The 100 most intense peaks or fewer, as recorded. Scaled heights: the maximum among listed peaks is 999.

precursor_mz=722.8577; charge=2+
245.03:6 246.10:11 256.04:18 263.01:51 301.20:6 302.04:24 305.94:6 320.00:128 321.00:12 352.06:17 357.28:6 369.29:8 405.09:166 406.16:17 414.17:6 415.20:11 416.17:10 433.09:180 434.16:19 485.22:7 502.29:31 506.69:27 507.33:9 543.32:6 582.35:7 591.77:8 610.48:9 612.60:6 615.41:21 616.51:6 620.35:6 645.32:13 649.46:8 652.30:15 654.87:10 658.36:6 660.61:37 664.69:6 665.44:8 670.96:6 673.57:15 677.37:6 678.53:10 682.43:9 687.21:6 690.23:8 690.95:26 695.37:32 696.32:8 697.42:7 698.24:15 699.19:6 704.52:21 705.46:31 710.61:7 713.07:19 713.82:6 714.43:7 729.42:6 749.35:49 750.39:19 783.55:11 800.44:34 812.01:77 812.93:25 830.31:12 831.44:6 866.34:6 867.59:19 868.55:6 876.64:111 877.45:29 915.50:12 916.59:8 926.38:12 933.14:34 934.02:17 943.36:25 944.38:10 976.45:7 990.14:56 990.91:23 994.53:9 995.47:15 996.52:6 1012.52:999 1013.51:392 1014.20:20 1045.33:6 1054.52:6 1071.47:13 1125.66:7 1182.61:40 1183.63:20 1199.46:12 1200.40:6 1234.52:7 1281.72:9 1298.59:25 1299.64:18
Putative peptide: DM[+15.9949]GLPDANIQQVK (prob. 0.99)
Modified residues: oxidation on M2 | Molecular formula: C60H101N17O22S | Precursor mass error: -1.3 ppm | Observed mass: 1443.701 Da
Labelled peaks:
y4: 502.29
y5 +I: 615.41
y7 +AN: 800.44
y9 +PD: 1012.52
y9^2: 506.69
y11 +GL: 1182.61
b2 +DM[+15.9949]: 263.01
b3 +G: 320.00
b4 +L: 433.09
b9: 943.36
b12 +QQV: 1298.59
b3-18: 302.04
a4: 405.09
b4 13C: 434.16
y5 13C: 616.51
b9 13C: 944.38
y9 13C: 1013.51
y11 13C: 1183.63
b12 13C: 1299.64

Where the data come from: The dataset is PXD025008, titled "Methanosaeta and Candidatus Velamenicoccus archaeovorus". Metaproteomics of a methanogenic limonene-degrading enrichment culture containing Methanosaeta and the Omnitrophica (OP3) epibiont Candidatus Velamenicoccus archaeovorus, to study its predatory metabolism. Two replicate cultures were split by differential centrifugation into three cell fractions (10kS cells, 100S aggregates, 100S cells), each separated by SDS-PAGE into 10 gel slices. Sample conditions: run type: fraction series; organism: Methanosaeta and Candidatus Velamenicoccus archaeovorus (enrichment culture); material: cells; medium: methanogenic medium with limonene as carbon source; extract: 10 000 S pellet (10kS cells); fraction: gel slice 02. The digestion used trypsin. Acquired on LTQ Orbitrap Velos with CID. Fragment tolerance: 0.5 m/z.